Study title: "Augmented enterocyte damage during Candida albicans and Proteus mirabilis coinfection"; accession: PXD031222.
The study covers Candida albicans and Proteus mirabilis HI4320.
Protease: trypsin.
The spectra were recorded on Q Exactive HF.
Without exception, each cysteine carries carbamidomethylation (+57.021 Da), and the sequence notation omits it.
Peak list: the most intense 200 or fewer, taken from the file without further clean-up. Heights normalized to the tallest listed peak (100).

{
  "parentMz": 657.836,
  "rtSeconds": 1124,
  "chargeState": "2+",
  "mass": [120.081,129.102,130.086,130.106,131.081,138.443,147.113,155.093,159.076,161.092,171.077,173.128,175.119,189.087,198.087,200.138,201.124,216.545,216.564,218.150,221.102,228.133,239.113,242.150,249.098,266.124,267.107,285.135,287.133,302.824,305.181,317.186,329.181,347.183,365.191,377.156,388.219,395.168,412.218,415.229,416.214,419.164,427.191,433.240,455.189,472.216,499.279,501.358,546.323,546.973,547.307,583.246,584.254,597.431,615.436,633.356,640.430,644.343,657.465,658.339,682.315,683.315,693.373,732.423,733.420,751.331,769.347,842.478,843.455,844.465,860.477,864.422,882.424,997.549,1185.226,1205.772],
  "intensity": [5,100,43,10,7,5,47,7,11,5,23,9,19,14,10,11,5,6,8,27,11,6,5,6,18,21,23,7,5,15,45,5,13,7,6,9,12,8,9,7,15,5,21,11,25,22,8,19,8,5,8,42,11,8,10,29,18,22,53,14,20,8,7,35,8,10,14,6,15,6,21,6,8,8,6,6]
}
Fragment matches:
y1-H2O+	129.102
y1-NH3+	130.086
y1-H2O+ iso1	130.106
int. SA-CO	131.081
y1+	147.113
int. SA	159.076
a2+	161.092
b2-H2O+	171.077
b2+	189.087
y2-H2O+	200.138
y2-NH3+	201.124
y2+	218.150
int. QV	228.133
int. EH-CO	239.113
int. LQ	242.150
int. EH-H2O	249.098
int. HQ	266.124
int. EH	267.107
int. QSA	287.133
y3+	305.181
y6++	317.186
int. SLQ	329.181
int. HQV	365.191
int. EHQ-H2O	377.156
int. EHQ	395.168
y4-H2O+	415.229
y4-NH3+	416.214
a4+	427.191
y4+	433.240
b4+	455.189
y9++	499.279
y5+	546.323
b5+	583.246
b5+ iso1	584.254
y6+	633.356
b6+	682.315
b6+ iso1	683.315
y7+	732.423
y7+ iso1	733.420
b7-H2O+	751.331
b7+	769.347
y8-H2O+	842.478
y8-NH3+	843.455
y8-NH3+ iso1	844.465
y8+	860.477
b8-H2O+	864.422
b8+	882.424
y9+	997.549
Interpretation: STEHQVSLQSAK - 0.99
Mods: none
Molecular formula: C54H91N17O21
Bond coverage: 10 of 11
Neutral mass: 1313.657 Da